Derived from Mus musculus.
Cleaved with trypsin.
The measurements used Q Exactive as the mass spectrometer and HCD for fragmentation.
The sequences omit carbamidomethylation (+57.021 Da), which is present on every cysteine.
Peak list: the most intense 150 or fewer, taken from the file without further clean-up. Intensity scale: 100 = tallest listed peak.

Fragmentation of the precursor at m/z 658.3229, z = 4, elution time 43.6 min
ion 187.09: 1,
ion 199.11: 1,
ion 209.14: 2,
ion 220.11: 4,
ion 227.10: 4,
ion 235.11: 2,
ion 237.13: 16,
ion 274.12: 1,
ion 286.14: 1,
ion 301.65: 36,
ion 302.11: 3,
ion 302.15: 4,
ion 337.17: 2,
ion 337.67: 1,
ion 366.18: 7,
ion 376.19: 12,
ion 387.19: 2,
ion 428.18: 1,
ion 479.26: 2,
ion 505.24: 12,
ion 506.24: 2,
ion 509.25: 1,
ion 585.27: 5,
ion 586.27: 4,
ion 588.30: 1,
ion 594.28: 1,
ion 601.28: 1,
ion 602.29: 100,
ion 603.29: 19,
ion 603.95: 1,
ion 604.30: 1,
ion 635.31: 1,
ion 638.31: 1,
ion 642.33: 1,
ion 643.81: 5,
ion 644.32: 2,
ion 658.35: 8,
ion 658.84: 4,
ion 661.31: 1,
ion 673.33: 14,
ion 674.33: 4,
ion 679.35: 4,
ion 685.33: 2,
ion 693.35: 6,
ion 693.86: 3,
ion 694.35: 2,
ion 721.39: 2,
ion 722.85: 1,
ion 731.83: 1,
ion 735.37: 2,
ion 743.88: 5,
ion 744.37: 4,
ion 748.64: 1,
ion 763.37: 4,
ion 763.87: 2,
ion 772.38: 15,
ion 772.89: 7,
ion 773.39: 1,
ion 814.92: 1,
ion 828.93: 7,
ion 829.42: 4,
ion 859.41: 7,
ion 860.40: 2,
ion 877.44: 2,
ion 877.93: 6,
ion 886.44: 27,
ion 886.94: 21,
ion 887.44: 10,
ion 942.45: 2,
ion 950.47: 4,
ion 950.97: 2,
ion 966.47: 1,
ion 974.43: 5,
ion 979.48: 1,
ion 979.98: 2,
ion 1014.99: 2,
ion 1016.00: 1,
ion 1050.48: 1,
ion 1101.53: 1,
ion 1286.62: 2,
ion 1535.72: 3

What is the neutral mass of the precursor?
Mass (neutral) 2629.262 Da, computed as (m/z − 1.00728) × 4.

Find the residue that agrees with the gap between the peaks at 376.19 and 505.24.
A gap of 129.05 fits glutamate (E), residue mass 129.04.

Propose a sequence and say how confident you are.
VHELK(+114.04)EHNGQVTGIDWAPESNR
Probability correct: 99%

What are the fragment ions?
199.11 is int. PE-CO, 209.14 is a2+, 227.10 is int. PE, 237.13 is b2+, 274.12 is int. DW-CO, 301.65 is y5++, 302.11 is int. DW, 302.15 is y5++ isotope, 337.17 is y6++, 337.67 is y6++ isotope, 366.18 is b3+, 376.19 is y3+, 387.19 is int. TGID, 479.26 is b4+, 505.24 is y4+, 506.24 is y4+ isotope, 585.27 is y5-NH3+, 586.27 is y5-NH3+ isotope, 594.28 is y16+++, 602.29 is y5+, 603.29 is y5+ isotope, 604.30 is y5+ 2nd isotope, 635.31 is b10-NH3++, 643.81 is b10++, 644.32 is b10++ isotope, 673.33 is y6+, 674.33 is y6+ isotope, 693.35 is b11++, 721.39 is b5+, 743.88 is b12++, 744.37 is b12++ isotope, 763.37 is b13-H2O++, 763.87 is b13-H2O++ isotope, 772.38 is b13++, 772.89 is b13++ isotope, 773.39 is b13++ 2nd isotope, 828.93 is b14++, 859.41 is y7+, 860.40 is y7+ isotope, 877.44 is b15-H2O++, 877.93 is b15-NH3++, 886.44 is b15++, 886.94 is b15++ isotope, 887.44 is b15++ 2nd isotope, 974.43 is y8+, 979.48 is b16++, 979.98 is b16++ isotope, 1014.99 is b17++, 1286.62 is b10+

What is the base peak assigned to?
The signal at m/z 602.29 is annotated y5+: the last 5 residues (PESNR), charge 1+.

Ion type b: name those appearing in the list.
b2, b3, b4, b5, b10, b11, b12, b13, b14, b15, b16 and b17.